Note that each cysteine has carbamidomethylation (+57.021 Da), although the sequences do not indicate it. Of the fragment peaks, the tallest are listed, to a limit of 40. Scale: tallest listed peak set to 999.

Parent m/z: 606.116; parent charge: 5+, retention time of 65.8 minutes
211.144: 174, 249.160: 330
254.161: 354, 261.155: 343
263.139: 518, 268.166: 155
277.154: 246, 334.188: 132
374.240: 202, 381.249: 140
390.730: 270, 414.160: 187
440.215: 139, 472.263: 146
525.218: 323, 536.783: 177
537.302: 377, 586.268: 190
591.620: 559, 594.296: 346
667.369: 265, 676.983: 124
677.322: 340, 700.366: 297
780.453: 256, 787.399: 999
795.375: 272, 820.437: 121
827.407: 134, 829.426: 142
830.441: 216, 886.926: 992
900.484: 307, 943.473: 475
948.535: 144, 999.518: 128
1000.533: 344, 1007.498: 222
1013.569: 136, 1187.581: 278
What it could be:
- RPHLYLYEDPMKNDIQLLSYYINK (prob. 99%)
Modified residues: none
Molecular formula: C140H212N34O39S
Explained intensity: 69%
Cleavages seen: 15 of 23
Protein: Uncharacterized protein (PSYICH_LOCUS8518, A0A9P0GG61)
Position in protein: 396-419
Species: Psylliodes chrysocephalus
Neutral mass: 3025.544 Da
Residues whose order the peaks leave open: R1-P2, H3-Y5, P10-D14, N23-K24
What each peak is:
  261.16 y2
  374.24 y3
  537.30 y4
  700.37 y5
  787.40 y6
  900.48 y7
  1013.57 y8
  254.16 b2
  667.37 b5
  334.19 b5(2+)
  780.45 b6
  390.73 b6(2+)
  472.26 b7(2+)
  536.78 b8(2+)
  1187.58 b9
  594.30 b9(2+)
  886.93 b14(2+)
  591.62 b14(3+)
  943.47 b15(2+)
  1007.50 b16(2+)
  249.16 internal-LY-CO
  277.15 internal-LY
  586.27 internal-PMKND

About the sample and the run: The sample analysed here came from Psylliodes chrysocephalus. Sample conditions: material: whole body, adult females (pool of 4). The digestion used trypsin. Acquisition: HCD on Q Exactive.